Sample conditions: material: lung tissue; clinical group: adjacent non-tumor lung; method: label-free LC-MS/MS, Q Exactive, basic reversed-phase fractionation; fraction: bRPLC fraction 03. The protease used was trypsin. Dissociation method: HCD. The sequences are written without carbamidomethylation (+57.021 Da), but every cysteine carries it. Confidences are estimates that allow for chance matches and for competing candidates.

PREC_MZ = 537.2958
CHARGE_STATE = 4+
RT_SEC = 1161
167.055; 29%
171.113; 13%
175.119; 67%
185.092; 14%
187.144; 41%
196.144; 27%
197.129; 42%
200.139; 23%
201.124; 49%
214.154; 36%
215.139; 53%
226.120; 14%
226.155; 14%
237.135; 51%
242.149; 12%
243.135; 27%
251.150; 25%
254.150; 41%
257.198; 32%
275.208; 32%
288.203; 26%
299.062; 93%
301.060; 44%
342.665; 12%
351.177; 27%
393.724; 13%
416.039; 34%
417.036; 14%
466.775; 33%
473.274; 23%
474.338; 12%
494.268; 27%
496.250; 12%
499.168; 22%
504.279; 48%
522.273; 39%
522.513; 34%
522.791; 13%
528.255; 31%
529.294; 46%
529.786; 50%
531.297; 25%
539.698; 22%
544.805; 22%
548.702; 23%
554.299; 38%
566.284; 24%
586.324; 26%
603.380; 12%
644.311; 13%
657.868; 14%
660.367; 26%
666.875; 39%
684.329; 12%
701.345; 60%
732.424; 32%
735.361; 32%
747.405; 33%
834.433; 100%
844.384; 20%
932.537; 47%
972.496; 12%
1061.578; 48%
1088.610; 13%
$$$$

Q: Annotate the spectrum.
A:
257.20 b2
275.21 y2
342.67 b6-17(2+)
351.18 b6(2+)
466.78 y8(2+)
474.34 y4
522.79 y9-17(2+)
531.30 y9(2+)
586.32 b5
603.38 y5
657.87 y12-18(2+)
666.88 y12(2+)
684.33 b6-17
701.35 b6
732.42 y6
932.54 y8
972.50 b9
1061.58 y9

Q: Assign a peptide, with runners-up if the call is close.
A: KKVDDDLGTIESLEEAKKK, 0.99

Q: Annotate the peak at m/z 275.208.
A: m/z 275.208 is y2: the last 2 residues (KK), charge 1+.

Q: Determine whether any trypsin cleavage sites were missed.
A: 4 left uncut: after K1, K2, K17 and K18.

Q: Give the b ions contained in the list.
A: b2, b5, b6 and b9.

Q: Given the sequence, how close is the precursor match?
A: The mass error is +0.6 ppm, as the calculated m/z is 537.2955.